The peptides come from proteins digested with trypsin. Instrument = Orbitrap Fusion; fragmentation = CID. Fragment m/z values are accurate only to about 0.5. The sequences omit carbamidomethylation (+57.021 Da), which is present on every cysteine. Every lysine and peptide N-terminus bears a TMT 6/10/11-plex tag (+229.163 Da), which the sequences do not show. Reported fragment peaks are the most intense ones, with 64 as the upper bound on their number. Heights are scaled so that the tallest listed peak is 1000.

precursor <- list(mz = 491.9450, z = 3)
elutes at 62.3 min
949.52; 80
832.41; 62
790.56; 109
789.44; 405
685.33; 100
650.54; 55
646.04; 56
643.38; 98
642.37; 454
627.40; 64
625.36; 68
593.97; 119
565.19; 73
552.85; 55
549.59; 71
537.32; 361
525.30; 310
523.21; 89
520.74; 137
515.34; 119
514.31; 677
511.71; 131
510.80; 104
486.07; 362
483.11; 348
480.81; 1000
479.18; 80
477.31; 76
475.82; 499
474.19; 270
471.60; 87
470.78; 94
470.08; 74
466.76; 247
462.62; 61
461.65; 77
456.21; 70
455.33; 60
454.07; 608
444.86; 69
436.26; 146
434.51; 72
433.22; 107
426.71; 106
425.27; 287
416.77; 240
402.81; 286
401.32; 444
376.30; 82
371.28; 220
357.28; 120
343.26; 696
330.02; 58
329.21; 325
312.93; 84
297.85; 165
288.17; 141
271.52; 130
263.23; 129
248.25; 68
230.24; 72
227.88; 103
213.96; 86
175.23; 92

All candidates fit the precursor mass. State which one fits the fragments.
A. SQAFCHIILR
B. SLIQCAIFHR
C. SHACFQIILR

C
Ion types: b and y; matched: 10 for A, 5 for B and 20 for C.

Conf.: firm, 99%
Fragment ions: 227.88 = b2++, 263.23 = b3++, 288.17 = y2, 343.26 = b4++, 401.32 = y3, 416.77 = b5++, 436.26 = b2-H2O, 454.07 = b2, 480.81 = b6++, 486.07 = p-H2O+++, 510.80 = y8++, 514.31 = y4, 515.34 = y4 iso1, 525.30 = b3, 537.32 = b7++, 593.97 = b8++, 625.36 = y5-NH3, 642.37 = y5, 643.38 = y5 iso1, 650.54 = b9++, 685.33 = b4, 789.44 = y6, 790.56 = y6 iso1, 832.41 = b5, 949.52 = y7